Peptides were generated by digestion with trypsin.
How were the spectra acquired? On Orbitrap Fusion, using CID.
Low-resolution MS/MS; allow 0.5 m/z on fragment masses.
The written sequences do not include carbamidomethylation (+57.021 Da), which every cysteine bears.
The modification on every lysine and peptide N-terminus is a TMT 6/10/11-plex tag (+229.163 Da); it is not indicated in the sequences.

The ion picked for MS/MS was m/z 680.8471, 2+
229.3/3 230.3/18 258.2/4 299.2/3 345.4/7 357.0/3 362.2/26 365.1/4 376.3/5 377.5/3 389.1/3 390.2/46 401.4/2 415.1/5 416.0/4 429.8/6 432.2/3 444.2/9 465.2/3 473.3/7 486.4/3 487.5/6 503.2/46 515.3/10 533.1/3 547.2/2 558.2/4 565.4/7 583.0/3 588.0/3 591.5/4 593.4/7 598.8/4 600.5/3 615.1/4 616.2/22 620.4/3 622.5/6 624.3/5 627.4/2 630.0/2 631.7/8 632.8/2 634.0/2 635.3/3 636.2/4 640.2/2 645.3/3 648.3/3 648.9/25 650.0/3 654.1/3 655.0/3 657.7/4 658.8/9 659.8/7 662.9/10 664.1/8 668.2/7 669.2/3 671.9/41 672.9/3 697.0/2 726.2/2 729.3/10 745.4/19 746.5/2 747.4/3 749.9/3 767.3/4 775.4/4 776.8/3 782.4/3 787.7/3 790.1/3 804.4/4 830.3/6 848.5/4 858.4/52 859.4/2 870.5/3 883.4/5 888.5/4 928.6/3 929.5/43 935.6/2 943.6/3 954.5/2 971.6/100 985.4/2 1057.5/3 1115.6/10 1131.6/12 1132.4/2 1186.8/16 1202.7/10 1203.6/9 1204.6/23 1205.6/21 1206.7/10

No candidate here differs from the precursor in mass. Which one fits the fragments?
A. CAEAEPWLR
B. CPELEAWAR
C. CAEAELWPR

Pick B, CPELEAWAR.

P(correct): 0.99
Matched peaks: 362.2 a1, 390.2 b1, 432.2 y3, 503.2 y4, 616.2 b3, 671.9 precursor-H2O(2+), 729.3 b4, 745.4 y6, 746.5 y6 M+1, 858.4 b5, 859.4 b5 M+1, 929.5 b6, 971.6 y8, 1115.6 b7